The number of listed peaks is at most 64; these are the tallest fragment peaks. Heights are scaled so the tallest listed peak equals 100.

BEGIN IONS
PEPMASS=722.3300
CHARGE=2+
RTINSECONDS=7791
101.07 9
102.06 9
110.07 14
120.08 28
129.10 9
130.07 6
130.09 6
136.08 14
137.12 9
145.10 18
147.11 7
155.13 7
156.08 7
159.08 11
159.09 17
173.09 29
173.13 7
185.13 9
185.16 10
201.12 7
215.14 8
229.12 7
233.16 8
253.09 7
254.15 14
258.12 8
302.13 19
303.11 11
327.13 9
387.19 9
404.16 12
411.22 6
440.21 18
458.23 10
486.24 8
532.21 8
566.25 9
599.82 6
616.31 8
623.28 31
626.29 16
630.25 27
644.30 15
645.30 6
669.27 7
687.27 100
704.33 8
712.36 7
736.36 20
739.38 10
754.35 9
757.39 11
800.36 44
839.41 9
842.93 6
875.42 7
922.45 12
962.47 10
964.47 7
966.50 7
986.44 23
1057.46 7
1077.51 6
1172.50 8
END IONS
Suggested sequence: GTLDAWIGPETM[Oxidation]H
Est. probability: 99%
Modifications: oxidation on M12
Formula: C63H94N16O21S
Calculated monoisotopic mass: 1442.6500 Da
Matched intensity: 61%
Backbone bonds with an ion: 10 of 12
Protein match: Voltage-gated monoatomic cation channel TMEM109 (TMEM109, Q9BVC6)
Protein positions: 63-75
Protein's organism: Homo sapiens
Order taken from the database: G1-T2, P9-E10
Peak labels: 102.06 imm E, 110.07 imm H, 156.08 y1, 159.08 b2, 159.09 imm W, 201.12 LD-CO internal, 215.14 TL internal, 229.12 LD internal, 254.15 b3-H2O, 258.12 AW internal, 303.11 y2, 387.19 b4, 404.16 y3, 440.21 b5-H2O, 458.23 b5, 486.24 LDAW internal, 566.25 y5-CH4SO, 616.31 a6, 623.28 y6-CH4SO, 626.29 b6-H2O, 630.25 y5, 644.30 b6, 669.27 y6-H2O, 687.27 y6, 736.36 y7-CH4SO, 739.38 b7-H2O, 757.39 b7, 800.36 y7, 986.44 y8, 1057.46 y9, 1172.50 y10

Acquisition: Organism of origin: Homo sapiens. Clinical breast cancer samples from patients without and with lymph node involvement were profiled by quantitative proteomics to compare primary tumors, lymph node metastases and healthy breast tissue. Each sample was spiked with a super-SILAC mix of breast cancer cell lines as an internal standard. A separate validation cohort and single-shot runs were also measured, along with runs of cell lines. The spectra were recorded with HCD fragmentation.